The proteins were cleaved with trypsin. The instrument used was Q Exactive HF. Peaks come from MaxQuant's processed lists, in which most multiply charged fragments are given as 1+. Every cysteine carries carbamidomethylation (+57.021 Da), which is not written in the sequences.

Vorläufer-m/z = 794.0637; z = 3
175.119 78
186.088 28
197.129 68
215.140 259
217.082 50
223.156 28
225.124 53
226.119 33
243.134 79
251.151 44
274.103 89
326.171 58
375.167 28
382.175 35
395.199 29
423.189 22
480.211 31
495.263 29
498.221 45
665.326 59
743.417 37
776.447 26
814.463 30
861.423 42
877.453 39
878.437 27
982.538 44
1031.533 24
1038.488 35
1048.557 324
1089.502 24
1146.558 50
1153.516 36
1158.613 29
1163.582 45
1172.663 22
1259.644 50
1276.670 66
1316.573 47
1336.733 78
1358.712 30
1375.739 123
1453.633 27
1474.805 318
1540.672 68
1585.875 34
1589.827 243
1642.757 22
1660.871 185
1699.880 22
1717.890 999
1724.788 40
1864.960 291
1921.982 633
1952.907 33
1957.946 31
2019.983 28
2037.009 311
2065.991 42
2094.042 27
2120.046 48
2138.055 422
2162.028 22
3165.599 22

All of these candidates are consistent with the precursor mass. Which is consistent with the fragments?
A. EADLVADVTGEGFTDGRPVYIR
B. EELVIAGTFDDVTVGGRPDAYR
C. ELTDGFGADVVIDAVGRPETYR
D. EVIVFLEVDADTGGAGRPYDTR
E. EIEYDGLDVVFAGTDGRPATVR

ELTDGFGADVVIDAVGRPETYR, labeled C. Counting the matched b and y ions gives 1 for A, 1 for B, 15 for C, 1 for D and 3 for E.

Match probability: 99%
Fragment annotation: y1+ at 175.119, a2+ at 215.140, TD internal at 217.082, b2-H2O+ at 225.124, b2+ at 243.134, TDG internal at 274.103, b3-H2O+ at 326.171, b5-H2O+ at 498.221, y5+ at 665.326, y7-NH3+ at 861.423, y9-NH3+ at 1031.533, y9+ at 1048.557, y10-NH3+ at 1146.558, y10+ at 1163.582, y11-NH3+ at 1259.644, y11+ at 1276.670, y12-NH3+ at 1358.712, y12+ at 1375.739, y13+ at 1474.805, y14+ at 1589.827, y15+ at 1660.871, y16-H2O+ at 1699.880, y16+ at 1717.890, y17+ at 1864.960, y18+ at 1921.982, y19-NH3+ at 2019.983, y19+ at 2037.009, y20-H2O+ at 2120.046, y20+ at 2138.055